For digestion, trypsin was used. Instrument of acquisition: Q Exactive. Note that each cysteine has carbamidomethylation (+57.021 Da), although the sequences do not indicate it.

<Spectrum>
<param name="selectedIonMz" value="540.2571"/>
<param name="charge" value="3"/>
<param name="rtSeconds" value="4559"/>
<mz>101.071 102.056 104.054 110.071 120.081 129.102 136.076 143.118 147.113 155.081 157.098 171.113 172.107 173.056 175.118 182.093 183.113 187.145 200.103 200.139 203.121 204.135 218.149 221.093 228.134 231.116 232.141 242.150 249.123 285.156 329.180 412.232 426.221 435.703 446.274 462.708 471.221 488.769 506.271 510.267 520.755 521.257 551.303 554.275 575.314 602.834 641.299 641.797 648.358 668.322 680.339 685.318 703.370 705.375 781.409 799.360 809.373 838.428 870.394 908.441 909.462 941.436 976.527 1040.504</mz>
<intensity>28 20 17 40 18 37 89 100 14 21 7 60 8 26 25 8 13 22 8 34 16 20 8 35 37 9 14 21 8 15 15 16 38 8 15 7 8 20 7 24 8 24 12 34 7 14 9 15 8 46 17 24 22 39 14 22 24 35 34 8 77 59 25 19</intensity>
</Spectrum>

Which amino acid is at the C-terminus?
Arginine, written R.

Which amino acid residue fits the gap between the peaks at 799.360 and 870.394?
It works out to 71.034, which fits alanine (A) (residue mass 71.037).

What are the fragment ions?
y1 175.118, y2 232.141, y4 426.221, y5 554.275, y6 685.318, y7 799.360, y8 870.394, y8^2+ 435.703, y9 941.436, y9^2+ 471.221, y10 1040.504, y10^2+ 520.755, b2 221.093, y9-NH3^2+ 462.708, y12-NH3^2+ 641.797, VAA internal 242.150, GVQ internal 285.156, Imm-Q 101.071, Imm-M 104.054, Imm-H 110.071, Imm-Y 136.076

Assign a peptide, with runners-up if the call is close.
YGVQMVAANMQGHGR (very high)
Further peaks fit a co-eluting peptide: QATINIGTIGHVAHGK (3+), giving y1 147.113, b2 200.103, y2 204.135, y4 412.232, y6 648.358, y7 705.375, y10 976.527